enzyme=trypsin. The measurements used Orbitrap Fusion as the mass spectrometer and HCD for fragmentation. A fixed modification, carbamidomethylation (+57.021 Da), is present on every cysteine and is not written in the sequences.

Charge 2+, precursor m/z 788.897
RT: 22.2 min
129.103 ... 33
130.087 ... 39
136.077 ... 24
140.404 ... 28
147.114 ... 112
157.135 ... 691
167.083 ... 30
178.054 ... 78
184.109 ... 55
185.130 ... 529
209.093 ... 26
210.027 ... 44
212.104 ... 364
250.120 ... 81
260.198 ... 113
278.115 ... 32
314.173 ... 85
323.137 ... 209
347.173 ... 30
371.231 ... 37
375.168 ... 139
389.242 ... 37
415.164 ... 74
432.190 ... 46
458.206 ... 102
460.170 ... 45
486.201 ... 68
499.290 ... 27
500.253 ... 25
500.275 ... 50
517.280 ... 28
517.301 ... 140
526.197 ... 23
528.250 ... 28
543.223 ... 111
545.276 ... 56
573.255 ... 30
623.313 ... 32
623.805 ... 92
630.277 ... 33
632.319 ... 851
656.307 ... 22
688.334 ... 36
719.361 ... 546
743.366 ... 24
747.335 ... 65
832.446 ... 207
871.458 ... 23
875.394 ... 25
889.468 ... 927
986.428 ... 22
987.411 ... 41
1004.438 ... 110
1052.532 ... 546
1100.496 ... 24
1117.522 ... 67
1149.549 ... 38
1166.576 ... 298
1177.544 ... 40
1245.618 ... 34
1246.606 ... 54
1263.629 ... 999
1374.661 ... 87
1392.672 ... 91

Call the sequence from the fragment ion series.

Converting the precursor at m/z 788.897 (2+) to neutral mass gives 1575.779 Da.

y ladder as read from the C-terminus, with water plus a proton (19.018) as the base:
y1 147.114: +128.096 = K
y2 260.198: +113.084 = L/I
y3 389.242: +129.044 = E
y4 517.301: +128.059 = Q
y6 719.361: +202.060 = possibly A + M, or D + S (order not shown)
y7 832.446: +113.085 = L/I
y8 889.468: +57.022 = G
y9 1052.532: +163.064 = Y
y10 1166.576: +114.044 = N
y11 1263.629: +97.053 = P
y12 1392.672: +129.043 = E
Remainder from the last y ion to MH+: 184.11 = possibly A + L/I (order not shown)

Stepping through the b ions from the N-terminus, beginning from a proton (1.007):
b2 185.130: +184.123 = possibly A + L/I (order not shown)
b3 314.173: +129.043 = E
b(n) 688.334: +374.161 = a stretch that the mass alone does not identify

That gives [184.123]EPNYGL[202.060]QELK; these steps do not settle the rest. Mass does not tell L from I, so L stands for either.

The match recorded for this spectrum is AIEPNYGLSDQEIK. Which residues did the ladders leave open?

The gap of 184.123 is AI, calculated 184.121.
The gap of 202.060 is SD, calculated 202.059.
Whole peptide: calculated 1575.778 Da, measured 1575.779.

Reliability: 99%
Annotation: 147.114 y1; 260.198 y2; 389.242 y3; 517.301 y4; 719.361 y6; 832.446 y7; 889.468 y8; 1052.532 y9; 1166.576 y10; 1263.629 y11; 1392.672 y12; 185.130 b2; 314.173 b3; 688.334 b6; 129.103 y1-H2O; 130.087 y1-NH3; 371.231 y3-H2O; 499.290 y4-H2O; 500.275 y4-NH3; 871.458 y8-H2O; 1149.549 y10-NH3; 1245.618 y11-H2O; 1246.606 y11-NH3; 623.313 y11-H2O++; 623.805 y11-NH3++; 1374.661 y12-H2O; 157.135 a2; 184.109 internal PN-CO; 212.104 internal PN; 250.120 internal NY-CO; 278.115 internal NY; 375.168 internal PNY; 432.190 internal PNYG; 460.170 internal SDQE; 545.276 internal PNYGL; 136.077 Imm-Y